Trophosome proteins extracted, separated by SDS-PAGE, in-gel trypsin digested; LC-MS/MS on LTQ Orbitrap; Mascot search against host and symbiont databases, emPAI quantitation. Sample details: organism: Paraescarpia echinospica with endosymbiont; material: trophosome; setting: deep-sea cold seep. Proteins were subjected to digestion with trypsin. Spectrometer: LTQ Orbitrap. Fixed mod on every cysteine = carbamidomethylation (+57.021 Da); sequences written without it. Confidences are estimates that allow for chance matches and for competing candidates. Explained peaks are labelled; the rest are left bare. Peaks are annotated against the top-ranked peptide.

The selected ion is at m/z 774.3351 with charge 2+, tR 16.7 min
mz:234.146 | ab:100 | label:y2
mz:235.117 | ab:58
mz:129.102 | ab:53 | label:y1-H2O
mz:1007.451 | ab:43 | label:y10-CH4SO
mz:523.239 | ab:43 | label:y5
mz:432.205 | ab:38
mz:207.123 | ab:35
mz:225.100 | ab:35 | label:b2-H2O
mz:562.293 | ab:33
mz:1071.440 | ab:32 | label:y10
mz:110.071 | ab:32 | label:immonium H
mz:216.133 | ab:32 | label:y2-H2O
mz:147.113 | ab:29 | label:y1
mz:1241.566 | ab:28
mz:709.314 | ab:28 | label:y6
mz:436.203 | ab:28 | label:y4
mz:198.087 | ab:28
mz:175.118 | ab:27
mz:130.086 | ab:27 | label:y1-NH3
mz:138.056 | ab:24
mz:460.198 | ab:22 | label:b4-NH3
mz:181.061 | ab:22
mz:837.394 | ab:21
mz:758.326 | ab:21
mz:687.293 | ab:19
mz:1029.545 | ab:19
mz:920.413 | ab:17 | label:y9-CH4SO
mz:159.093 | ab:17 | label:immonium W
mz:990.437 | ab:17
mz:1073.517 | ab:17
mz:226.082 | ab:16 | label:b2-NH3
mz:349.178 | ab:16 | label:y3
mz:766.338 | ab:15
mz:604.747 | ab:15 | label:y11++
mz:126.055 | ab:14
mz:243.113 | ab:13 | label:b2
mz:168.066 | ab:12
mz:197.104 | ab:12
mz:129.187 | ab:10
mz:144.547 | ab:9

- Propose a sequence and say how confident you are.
  1. QNPHSM[Oxidation]GAWSSDSK (prob. 99%)